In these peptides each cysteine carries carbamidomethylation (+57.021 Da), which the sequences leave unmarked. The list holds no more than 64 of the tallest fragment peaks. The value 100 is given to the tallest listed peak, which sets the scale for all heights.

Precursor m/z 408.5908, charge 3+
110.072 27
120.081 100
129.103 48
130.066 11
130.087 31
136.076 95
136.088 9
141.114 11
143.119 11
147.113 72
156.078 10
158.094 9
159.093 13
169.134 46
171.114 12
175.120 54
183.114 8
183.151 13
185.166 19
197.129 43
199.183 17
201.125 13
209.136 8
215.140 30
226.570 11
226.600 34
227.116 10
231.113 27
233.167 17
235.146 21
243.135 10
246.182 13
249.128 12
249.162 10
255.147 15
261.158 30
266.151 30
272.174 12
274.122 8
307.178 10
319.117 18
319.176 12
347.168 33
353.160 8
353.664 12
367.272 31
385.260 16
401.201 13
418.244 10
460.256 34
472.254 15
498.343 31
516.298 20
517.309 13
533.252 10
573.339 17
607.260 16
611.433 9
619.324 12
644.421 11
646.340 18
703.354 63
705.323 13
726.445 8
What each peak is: imm H at 110.072, y1-NH3 at 158.094, y1 at 175.120, y2-NH3 at 255.147, y2 at 272.174, b6 2+ at 307.178, y3 at 385.260, y4 at 498.343, b5 at 516.298, y5 at 611.433, b7 at 726.445
First choice: LHPPAPLLLPR [strong]
Chemical formula: C59H98N16O12
Theoretical neutral mass: 1222.7550 Da
Precursor mass error: -3.6 ppm
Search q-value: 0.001
Observed mass: 1222.751 Da
Residues whose order the peaks leave open: L1-A5

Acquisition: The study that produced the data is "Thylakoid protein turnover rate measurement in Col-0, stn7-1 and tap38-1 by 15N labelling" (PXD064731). Sampled organism(s): Arabidopsis thaliana. Sample conditions: strain: Col-0; genotype: wild type; treatment: 15N metabolic labelling. Digestion of the proteins employed trypsin. Peptides were fragmented with HCD and the spectra were recorded on Orbitrap Exploris 240.